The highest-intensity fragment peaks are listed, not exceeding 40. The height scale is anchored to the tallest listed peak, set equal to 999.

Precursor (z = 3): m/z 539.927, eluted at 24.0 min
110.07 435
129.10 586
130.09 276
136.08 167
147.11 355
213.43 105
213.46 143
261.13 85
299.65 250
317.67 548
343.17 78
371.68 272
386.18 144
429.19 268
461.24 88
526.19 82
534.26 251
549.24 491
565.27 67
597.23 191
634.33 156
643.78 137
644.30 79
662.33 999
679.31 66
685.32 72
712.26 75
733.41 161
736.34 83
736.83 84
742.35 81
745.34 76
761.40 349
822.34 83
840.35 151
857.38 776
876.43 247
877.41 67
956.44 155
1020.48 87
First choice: NDRYIVN[+0.9840]GSHEANK
Confidence: secure
Theoretical neutral mass: 1616.7543 Da | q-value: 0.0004 | Precursor neutral mass: 1616.759 Da
Peak annotations:
110.07 435 H immonium
129.10 586 y1-H2O
130.09 276 y1-NH3
136.08 167 Y immonium
147.11 355 y1
213.43 105 ?
213.46 143 ?
261.13 85 ?
299.65 250 y5^2
317.67 548 ?
343.17 78 y6^2
371.68 272 y7^2
386.18 144 b3
429.19 268 y8^2
461.24 88 y4
526.19 82 ?
534.26 251 precursor-NH3^3
549.24 491 b4
565.27 67 ?
597.23 191 ?
634.33 156 a5
643.78 137 b11^2
644.30 79 ?
662.33 999 b5
679.31 66 b12^2
685.32 72 y6
712.26 75 ?
733.41 161 ?
736.34 83 b13^2
736.83 84 ?
742.35 81 y7
745.34 76 ?
761.40 349 b6
822.34 83 ?
840.35 151 y8-NH3
857.38 776 y8
876.43 247 b7
877.41 67 ?
956.44 155 y9
1020.48 87 b9

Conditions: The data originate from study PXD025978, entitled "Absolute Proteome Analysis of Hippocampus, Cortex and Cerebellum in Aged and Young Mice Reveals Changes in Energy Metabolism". The sample material stems from Mus musculus. Sample details: strain: C57BL/10J; extract: SDS lysate, MED FASP LysC and trypsin digest. Proteolysis: trypsin. Instrument: Q Exactive HF; fragmentation: HCD.